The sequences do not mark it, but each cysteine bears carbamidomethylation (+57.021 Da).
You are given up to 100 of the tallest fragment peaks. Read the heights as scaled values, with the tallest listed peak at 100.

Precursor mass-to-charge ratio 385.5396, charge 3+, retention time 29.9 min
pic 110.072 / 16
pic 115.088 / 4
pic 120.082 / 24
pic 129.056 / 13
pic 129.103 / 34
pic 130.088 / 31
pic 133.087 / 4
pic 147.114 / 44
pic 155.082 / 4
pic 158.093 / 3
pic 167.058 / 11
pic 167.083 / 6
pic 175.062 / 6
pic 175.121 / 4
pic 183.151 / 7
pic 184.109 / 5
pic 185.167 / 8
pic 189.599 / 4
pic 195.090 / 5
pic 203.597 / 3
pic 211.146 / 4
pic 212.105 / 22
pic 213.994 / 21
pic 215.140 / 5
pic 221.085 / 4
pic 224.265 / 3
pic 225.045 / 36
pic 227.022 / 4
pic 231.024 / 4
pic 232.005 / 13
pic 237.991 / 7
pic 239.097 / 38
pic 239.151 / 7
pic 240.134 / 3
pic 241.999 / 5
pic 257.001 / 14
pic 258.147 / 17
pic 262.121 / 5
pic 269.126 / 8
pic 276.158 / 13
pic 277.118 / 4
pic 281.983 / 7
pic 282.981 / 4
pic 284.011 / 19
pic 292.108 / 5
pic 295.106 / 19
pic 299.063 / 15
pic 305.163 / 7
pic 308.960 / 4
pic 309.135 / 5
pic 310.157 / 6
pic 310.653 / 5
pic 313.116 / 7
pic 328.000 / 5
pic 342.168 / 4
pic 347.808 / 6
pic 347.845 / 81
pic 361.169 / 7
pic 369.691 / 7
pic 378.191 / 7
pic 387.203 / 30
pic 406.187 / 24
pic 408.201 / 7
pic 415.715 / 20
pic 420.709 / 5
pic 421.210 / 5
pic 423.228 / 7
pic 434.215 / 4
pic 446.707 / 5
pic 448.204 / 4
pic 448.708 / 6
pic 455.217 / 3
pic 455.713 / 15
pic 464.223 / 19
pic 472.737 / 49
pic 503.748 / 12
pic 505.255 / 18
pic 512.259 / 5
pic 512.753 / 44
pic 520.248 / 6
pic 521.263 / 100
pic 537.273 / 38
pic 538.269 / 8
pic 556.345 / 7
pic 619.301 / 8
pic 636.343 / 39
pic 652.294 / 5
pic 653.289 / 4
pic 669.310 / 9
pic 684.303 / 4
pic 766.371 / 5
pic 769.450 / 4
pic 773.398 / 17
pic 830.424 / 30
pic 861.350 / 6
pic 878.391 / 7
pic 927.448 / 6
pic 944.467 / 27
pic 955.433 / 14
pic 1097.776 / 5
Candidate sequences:
1. LPNGHVNFEK	99%
Modifications: none | Molecular formula: C52H79N15O15 | Mass error: +7.7 ppm | Intensity explained: 62%
Peak identities:
m/z 110.07: H immonium
m/z 120.08: F immonium
m/z 129.10: y1-H2O
m/z 130.09: y1-NH3
m/z 147.11: y1
m/z 183.15: a2
m/z 184.11: int PN-CO
m/z 195.09: int GH
m/z 211.15: b2
m/z 212.11: int PN
m/z 258.15: y2-H2O
m/z 262.12: int NF
m/z 269.13: int PNG
m/z 276.16: y2
m/z 277.12: int FE
m/z 309.14: int NGH
m/z 310.16: y5-NH3 2+
m/z 347.85: y9 3+
m/z 387.20: y6 2+
m/z 406.19: int PNGH
m/z 408.20: int NGHV
m/z 415.72: y7 2+
m/z 423.23: y3
m/z 464.22: y8-NH3 2+
m/z 472.74: y8 2+
m/z 505.26: int PNGHV
m/z 512.26: y9-H2O 2+
m/z 512.75: y9-NH3 2+
m/z 520.25: y4-NH3
m/z 521.26: y9 2+
m/z 537.27: y4
m/z 619.30: int PNGHVN
m/z 636.34: y5
m/z 773.40: y6
m/z 830.42: y7
m/z 927.45: y8-NH3
m/z 944.47: y8

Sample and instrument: The material is from Homo sapiens. Enzymatic digestion was performed using trypsin. Ions fragmented via HCD.